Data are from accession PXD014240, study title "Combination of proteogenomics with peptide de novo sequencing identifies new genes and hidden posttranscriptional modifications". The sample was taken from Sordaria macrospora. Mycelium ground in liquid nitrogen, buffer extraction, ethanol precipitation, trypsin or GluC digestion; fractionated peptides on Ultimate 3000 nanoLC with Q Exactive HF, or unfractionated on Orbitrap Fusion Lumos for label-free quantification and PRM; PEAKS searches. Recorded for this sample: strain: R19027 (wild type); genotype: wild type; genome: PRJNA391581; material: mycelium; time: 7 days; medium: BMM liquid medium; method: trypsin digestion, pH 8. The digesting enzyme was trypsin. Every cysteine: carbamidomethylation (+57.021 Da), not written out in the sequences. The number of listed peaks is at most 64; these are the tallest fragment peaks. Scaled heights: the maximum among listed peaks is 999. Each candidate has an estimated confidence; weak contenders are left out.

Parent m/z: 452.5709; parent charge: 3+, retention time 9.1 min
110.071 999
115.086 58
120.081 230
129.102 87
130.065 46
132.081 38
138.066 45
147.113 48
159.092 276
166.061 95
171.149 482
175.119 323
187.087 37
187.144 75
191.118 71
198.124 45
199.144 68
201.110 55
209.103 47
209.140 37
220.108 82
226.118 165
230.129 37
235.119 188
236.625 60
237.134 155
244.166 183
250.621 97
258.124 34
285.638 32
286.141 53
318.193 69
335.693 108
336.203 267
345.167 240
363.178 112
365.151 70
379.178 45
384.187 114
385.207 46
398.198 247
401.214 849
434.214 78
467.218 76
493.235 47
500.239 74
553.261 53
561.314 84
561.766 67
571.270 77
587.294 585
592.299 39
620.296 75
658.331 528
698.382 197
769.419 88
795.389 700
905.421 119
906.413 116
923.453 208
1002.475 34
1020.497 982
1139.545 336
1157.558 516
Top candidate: VVHPQHAWPER (confident, 99%)
PTMs: none; Formula: C62H90N20O15; Calculated monoisotopic mass: 1354.6895 Da; Precursor error: +1.0 ppm; Matched intensity: 78%; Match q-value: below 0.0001; Taxon: Sordaria macrospora; Stretches of unproven order: P9-E10
Fragment annotation: 110.07 (imm H), 1020.50 (y8), 401.21 (y3), 795.39 (y6), 587.29 (y4), 658.33 (y5), 1157.56 (y9), 171.15 (a2), 1139.55 (y9-H2O), 175.12 (y1), 159.09 (imm W), 336.20 (b3), 398.20 (y6^2), 923.45 (y7), 235.12 (internal HP), 226.12 (internal PQ), 237.13 (internal VH), 906.41 (y7-NH3), 384.19 (y3-NH3), 363.18 (internal HPQ), 561.31 (b5), 434.21 (internal PQHA), 620.30 (internal PQHAW), 500.24 (internal HPQH), 318.19 (b3-H2O), 199.14 (b2), 201.11 (y3^2), 209.10 (internal HA), 385.21 (b7^2), 198.12 (internal PQ-CO), 209.14 (internal VH-CO), 230.13 (internal AW-CO), 258.12 (internal AW), 285.64 (y4-NH3^2)